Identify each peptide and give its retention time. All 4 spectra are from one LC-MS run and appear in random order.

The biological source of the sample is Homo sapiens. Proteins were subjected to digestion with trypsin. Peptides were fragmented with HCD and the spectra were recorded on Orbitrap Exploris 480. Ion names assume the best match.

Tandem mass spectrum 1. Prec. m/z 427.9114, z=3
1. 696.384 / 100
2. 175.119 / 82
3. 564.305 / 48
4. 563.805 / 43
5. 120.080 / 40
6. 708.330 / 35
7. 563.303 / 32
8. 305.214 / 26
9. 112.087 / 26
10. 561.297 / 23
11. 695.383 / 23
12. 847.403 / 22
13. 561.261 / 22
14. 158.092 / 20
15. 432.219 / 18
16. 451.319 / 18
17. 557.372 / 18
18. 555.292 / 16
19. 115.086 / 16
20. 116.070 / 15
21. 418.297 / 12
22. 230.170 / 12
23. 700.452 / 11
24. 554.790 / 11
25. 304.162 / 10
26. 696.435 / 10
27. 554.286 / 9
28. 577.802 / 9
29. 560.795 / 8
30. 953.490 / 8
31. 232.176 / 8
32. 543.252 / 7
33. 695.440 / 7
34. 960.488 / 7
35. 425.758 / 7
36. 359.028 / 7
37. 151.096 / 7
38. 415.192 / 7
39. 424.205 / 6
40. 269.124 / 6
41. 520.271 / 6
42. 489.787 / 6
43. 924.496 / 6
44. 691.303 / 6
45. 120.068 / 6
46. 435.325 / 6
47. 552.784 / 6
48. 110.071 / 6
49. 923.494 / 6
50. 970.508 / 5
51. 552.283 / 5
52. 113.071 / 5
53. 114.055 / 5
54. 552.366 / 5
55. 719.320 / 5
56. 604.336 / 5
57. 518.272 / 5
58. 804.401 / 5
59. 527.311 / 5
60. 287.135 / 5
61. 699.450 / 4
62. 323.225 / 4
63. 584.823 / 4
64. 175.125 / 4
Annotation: 175.119 -> y1 +R, 304.162 -> y2 +E, 432.219 -> y3 +Q, 561.261 -> y4 +E, 708.330 -> y5 +F, 418.297 -> b1 +(+304.21)-L, 425.758 -> b4++ +RFE, 489.787 -> b5++ +Q, 158.092 -> y1-NH3, 287.135 -> y2-NH3, 415.192 -> y3-NH3, 543.252 -> y4-H2O, 691.303 -> y5-NH3, 847.403 -> y6-NH3, 424.205 -> y6-NH3++, 557.372 -> b2-NH3, 112.087 -> imm(R-NH3), 120.080 -> imm(F), 305.214 -> tag ion
Plausible peptides:
  (+304.21)-LRFEQER: 99%
Eluted at 37.7 min

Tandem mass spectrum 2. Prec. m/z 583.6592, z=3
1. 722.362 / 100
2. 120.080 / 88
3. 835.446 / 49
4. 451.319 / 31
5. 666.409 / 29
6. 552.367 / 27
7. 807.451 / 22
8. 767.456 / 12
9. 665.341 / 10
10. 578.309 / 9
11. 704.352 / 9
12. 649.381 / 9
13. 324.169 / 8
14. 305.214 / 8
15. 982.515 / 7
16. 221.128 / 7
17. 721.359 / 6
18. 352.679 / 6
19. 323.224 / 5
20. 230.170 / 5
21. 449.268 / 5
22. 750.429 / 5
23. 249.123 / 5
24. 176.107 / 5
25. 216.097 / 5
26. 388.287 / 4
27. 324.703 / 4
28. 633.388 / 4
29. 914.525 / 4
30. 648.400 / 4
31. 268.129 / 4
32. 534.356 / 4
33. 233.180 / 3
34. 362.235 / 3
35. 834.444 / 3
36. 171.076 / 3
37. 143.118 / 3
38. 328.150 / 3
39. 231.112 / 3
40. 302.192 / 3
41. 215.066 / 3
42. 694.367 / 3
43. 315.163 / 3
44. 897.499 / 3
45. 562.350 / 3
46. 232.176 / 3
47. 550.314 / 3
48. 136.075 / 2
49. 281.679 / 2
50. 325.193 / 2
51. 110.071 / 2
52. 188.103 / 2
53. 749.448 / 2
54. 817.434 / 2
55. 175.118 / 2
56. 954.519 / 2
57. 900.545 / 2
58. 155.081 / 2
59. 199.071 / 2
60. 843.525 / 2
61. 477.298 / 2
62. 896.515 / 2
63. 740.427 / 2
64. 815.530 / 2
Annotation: 451.319 -> y1 +K(+304.21), 552.367 -> y2 +T, 666.409 -> y3 +N, 767.456 -> y4 +T, 914.525 -> y5 +F, 694.367 -> y10++, 362.235 -> b1 +(+304.21)-G, 449.268 -> b2 +S, 578.309 -> b3 +E, 665.341 -> b4 +S, 722.362 -> b5 +G, 835.446 -> b6 +I, 982.515 -> b7 +F, 534.356 -> y2-H2O, 648.400 -> y3-H2O, 649.381 -> y3-NH3, 324.703 -> y3-H2O++, 325.193 -> y3-NH3++, 749.448 -> y4-H2O, 750.429 -> y4-NH3, 896.515 -> y5-H2O, 897.499 -> y5-NH3, 704.352 -> b5-H2O, 817.434 -> b6-H2O, 550.314 -> a3, 807.451 -> a6, 954.519 -> a7, 188.103 -> internal TN-CO, 216.097 -> internal TN, 221.128 -> internal FT-CO, 231.112 -> internal FT-H2O, 249.123 -> internal FT, 120.080 -> imm(F), 305.214 -> tag ion
Plausible peptides:
  (+304.21)-GSESGIFTNTK(+304.21): 99%
Eluted at 63.1 min

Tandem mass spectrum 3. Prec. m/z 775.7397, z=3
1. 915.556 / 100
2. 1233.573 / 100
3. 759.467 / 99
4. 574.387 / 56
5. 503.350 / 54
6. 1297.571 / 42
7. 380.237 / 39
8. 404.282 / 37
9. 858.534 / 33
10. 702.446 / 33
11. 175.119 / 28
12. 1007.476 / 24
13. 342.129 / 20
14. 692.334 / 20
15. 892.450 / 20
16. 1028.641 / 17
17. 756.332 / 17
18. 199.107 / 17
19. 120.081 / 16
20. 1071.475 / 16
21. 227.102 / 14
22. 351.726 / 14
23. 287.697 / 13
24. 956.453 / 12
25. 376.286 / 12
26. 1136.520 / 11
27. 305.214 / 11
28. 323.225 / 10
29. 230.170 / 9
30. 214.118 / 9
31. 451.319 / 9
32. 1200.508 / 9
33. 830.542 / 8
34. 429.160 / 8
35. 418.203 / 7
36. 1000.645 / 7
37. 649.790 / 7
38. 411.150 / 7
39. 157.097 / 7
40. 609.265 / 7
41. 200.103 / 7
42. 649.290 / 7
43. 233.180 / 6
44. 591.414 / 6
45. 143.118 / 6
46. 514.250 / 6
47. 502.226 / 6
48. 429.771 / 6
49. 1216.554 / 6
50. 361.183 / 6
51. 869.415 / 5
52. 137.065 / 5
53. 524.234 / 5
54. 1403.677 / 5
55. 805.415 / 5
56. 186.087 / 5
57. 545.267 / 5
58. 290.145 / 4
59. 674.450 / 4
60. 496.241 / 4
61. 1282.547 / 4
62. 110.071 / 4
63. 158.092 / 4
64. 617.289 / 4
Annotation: 175.119 -> y1 +R, 290.145 -> y2 +D, 361.183 -> y3 +A, 609.265 -> y5 +TM(+15.99), 756.332 -> y6 +F, 869.415 -> y7 +I, 956.453 -> y8 +S, 1071.475 -> y9 +D, 1200.508 -> y10 +E, 1297.571 -> y11 +P, 649.290 -> y11++, 404.282 -> b1 +(+304.21)-V, 503.350 -> b2 +V, 574.387 -> b3 +A, 702.446 -> b4 +Q, 759.467 -> b5 +G, 858.534 -> b6 +V, 915.556 -> b7 +G, 1028.641 -> b8 +I, 158.092 -> y1-NH3, 137.065 -> y2-NH3++, 545.267 -> y5-CH4SO, 692.334 -> y6-CH4SO, 805.415 -> y7-CH4SO, 892.450 -> y8-CH4SO, 1007.476 -> y9-CH4SO, 1136.520 -> y10-CH4SO, 1233.573 -> y11-CH4SO, 617.289 -> y11-CH4SO++, 1403.677 -> y13-CH4SO, 376.286 -> a1, 674.450 -> a4, 830.542 -> a6, 1000.645 -> a8, 157.097 -> internal GV, 186.087 -> internal QG, 199.107 -> internal PE-CO, 200.103 -> internal AQ, 214.118 -> internal GVG, 227.102 -> internal PE, 342.129 -> internal PED, 429.160 -> internal PEDS, 120.081 -> imm(F), 305.214 -> tag ion, 649.790 -> y11++ iso1
Plausible peptides:
  (+304.21)-VVAQGVGIPEDSIFTM(+15.99)ADR: 99%
Eluted at 92.8 min

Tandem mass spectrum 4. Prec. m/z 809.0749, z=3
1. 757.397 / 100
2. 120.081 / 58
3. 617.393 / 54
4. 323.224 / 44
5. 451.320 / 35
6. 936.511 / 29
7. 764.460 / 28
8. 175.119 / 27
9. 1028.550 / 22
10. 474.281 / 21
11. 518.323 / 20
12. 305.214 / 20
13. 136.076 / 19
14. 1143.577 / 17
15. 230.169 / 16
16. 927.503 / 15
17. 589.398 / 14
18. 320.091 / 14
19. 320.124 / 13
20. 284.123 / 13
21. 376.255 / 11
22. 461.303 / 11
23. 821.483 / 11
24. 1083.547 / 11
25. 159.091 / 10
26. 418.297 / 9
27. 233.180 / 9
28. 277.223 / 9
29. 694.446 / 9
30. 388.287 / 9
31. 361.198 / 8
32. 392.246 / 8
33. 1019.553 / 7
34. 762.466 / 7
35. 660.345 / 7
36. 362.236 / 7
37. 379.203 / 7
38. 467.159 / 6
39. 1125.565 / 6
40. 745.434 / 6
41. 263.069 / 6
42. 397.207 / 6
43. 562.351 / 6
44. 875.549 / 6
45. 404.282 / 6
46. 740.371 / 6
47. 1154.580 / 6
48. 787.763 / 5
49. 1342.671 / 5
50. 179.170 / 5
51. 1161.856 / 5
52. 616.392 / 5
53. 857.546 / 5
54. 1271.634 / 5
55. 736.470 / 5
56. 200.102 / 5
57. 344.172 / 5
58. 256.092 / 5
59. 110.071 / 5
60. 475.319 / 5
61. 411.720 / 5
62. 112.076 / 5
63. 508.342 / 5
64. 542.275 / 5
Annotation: 175.119 -> y1 +R, 361.198 -> y2 +W, 474.281 -> y3 +I, 660.345 -> y5 +AD, 757.397 -> y6 +P, 379.203 -> y6++, 927.503 -> y8 +GI, 1028.550 -> y9 +T, 1143.577 -> y10 +D, 1271.634 -> y11 +Q, 1342.671 -> y12 +A, 362.236 -> b1 +(+304.21)-G, 461.303 -> b2 +V, 518.323 -> b3 +G, 617.393 -> b4 +V, 764.460 -> b5 +F, 821.483 -> b6 +G, 936.511 -> b7 +D, 1083.547 -> b8 +M(+15.99), 1154.580 -> b9 +A, 344.172 -> y2-NH3, 740.371 -> y6-NH3, 1125.565 -> y10-H2O, 1019.553 -> b8-CH4SO, 589.398 -> a4, 736.470 -> a5, 200.102 -> internal AQ, 263.069 -> internal DM(+15.99), 284.123 -> internal PAD, 320.091 -> internal GDM(+15.99), 320.124 -> internal FGD, 397.207 -> internal IPAD, 467.159 -> internal FGDM(+15.99), 120.081 -> imm(F), 159.091 -> imm(W), 305.214 -> tag ion
Plausible peptides:
  (+304.21)-GVGVFGDM(+15.99)AQDTGIPADIWR: 99%
Eluted at 98.4 min